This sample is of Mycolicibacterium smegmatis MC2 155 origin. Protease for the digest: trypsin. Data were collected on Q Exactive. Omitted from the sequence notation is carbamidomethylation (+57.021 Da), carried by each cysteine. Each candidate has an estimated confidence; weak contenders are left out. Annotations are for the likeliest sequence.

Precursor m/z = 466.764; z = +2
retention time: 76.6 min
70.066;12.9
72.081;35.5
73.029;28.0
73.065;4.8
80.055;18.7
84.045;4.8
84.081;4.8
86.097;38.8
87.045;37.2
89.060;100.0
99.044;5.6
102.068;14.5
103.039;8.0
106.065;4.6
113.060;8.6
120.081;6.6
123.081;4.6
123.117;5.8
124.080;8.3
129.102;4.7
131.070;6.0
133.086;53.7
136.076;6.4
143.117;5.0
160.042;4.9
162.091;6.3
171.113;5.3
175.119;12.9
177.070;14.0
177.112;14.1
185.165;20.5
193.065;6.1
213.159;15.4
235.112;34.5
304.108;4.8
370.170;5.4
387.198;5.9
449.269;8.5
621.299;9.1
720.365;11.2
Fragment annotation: y1 +R 175.119; y3 +PD 387.198; y5 +AY 621.299; y6 +V 720.365; b2 +VL 213.159; y3-NH3 370.170; a2 185.165; Imm-P 70.066; Imm-V 72.081; Imm-L/I 86.097; Imm-Y 136.076
Top hit: VLVAYPDR
Estimated probability: 98%
Modifications: none
Intensity explained: 29%
Cleavages seen: 4 of 7
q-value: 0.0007
Source protein: Large ribosomal subunit protein uL24 (rplX, A0QSG0)
Organism: Mycolicibacterium smegmatis
Observed mass: 931.513 Da
Residues the ladder does not order: V1-L2, A4-Y5, P6-D7